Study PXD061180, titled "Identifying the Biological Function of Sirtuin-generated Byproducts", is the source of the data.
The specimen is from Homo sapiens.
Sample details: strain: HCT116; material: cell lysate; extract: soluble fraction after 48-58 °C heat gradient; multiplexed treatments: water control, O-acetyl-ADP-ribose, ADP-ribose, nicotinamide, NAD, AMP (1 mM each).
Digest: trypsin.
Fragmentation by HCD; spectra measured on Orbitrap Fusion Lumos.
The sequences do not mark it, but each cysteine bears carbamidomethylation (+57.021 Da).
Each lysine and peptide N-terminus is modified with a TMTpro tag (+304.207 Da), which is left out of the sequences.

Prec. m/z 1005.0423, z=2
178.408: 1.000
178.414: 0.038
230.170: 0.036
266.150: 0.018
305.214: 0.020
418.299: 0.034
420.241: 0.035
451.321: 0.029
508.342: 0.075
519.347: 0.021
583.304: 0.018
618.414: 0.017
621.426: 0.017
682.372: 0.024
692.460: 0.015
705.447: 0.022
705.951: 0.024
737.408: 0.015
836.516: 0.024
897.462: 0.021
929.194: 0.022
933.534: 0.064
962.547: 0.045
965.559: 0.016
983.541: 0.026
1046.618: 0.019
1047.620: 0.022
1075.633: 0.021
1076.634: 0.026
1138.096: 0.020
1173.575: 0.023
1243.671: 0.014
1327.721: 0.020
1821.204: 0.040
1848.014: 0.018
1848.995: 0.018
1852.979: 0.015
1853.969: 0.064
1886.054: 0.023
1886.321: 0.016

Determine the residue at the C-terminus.
The residue is lysine (K).

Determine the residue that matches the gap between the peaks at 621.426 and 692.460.
gap=71.034; residue=alanine (A); residue mass=71.037

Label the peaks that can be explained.
mz,ion
451.321,y1 +K
508.342,y2 +G
621.426,y3 +L
692.460,y4 +A
836.516,y6 +GS
965.559,y7 +E
1327.721,y10 +SQF
420.241,b1 +D
583.304,b2 +Y
682.372,b3 +V
897.462,b5 +SQ
1173.575,b7 +FE
305.214,whole tag

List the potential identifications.
DYVSQFEGSALGK (0.99)